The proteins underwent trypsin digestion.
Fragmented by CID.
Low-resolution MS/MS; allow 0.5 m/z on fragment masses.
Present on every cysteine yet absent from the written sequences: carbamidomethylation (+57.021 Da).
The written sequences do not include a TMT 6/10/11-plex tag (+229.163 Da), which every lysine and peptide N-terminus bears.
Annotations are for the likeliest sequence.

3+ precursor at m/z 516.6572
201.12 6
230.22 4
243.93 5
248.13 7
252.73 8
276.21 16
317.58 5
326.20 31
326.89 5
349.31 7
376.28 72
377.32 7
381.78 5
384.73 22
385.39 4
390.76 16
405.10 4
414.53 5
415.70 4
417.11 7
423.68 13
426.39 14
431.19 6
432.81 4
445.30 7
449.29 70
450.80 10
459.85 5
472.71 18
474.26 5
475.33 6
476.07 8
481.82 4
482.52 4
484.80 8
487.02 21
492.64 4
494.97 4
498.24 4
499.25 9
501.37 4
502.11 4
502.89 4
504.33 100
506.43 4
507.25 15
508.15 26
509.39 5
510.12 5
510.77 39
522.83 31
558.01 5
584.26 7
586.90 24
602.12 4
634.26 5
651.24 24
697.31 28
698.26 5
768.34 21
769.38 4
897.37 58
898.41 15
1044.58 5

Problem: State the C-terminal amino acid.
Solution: K (lysine).

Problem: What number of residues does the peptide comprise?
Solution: The peptide has 9 residues.

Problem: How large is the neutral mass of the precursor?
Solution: 1546.950 Da; that is (m/z − 1.00728) times 3.

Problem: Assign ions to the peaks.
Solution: 376.28 = y1 +K, 504.33 = y2 +Q, 252.73 = y2++, 651.24 = y3 +F, 326.20 = y3++, 390.76 = y4++ +E, 426.39 = y5++ +A, 584.26 = b3 +QLL, 697.31 = b4 +I, 768.34 = b5 +A, 384.73 = b5++, 897.37 = b6 +E, 449.29 = b6++, 1044.58 = b7 +F, 522.83 = b7++, 634.26 = y3-NH3, 586.90 = b8++ or y8-H2O++, 510.77 = p-H2O+++, 377.32 = y1 iso1, 698.26 = b4 iso1, 769.38 = b5 iso1, 898.41 = b6 iso1

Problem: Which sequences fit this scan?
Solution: QLLIAEFQK (confidence 99%)

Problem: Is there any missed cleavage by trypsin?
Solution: Zero missed sites.

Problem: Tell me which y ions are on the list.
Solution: y1, y2, y3, y4 and y5.

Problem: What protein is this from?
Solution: Histone deacetylase 9 (Hdac9, Q99N13), residues 62 to 70.

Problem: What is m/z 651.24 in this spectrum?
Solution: m/z 651.24 is assigned as y3, that is, the last 3 residues (FQK), charge 1+.